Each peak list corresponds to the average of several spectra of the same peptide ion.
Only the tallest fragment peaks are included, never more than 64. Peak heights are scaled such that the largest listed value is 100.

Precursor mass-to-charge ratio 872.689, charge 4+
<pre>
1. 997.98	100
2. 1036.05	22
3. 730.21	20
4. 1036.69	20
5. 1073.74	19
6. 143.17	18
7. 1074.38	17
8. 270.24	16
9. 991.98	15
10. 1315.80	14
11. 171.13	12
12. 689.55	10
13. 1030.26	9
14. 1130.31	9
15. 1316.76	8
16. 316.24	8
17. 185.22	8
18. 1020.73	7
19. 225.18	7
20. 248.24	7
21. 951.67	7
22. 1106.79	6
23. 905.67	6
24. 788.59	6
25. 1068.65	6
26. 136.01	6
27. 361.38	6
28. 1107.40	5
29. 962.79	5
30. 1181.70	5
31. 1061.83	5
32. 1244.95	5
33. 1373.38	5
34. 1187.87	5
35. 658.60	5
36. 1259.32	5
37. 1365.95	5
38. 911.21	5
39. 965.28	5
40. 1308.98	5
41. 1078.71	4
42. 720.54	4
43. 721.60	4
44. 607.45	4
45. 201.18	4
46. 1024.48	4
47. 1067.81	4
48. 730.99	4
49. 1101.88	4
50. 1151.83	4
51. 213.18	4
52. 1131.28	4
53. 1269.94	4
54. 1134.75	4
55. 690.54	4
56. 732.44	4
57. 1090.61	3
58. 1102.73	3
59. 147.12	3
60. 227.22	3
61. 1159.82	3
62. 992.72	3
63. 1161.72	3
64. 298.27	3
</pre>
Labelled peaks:
147.12 → y1
248.24 → y2
361.38 → y3
689.55 → y6
788.59 → y7
951.67 → y8
1181.70 → y10
1061.83 → y18^2
1130.31 → y19^2
1187.87 → y20^2
1365.95 → y23^2
1036.05 → y26^3
1073.74 → y27^3
171.13 → b2
270.24 → b3
143.17 → a2
997.98 → y17^2 or y25^3
690.54 → y6 M+1
Best hit: GLVIDPYNELDHQRPSNQTETEYVSQILTK
Confidence in the match: very strong, 99%
Mods: none
Molecular formula: C152H239N41O53
Calculated monoisotopic mass: 3486.7267 Da
Intensity explained: 48%
Bonds covered: 14 of 29
Residues the ladder does not order: G1-L2, D5-Y7, N8-L10, Q13-E20, T21-E22, S25-I27

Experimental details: The sample was prepared from Zea mays. The spectra were recorded with HCD fragmentation. Fragment m/z values are accurate only to about 0.5.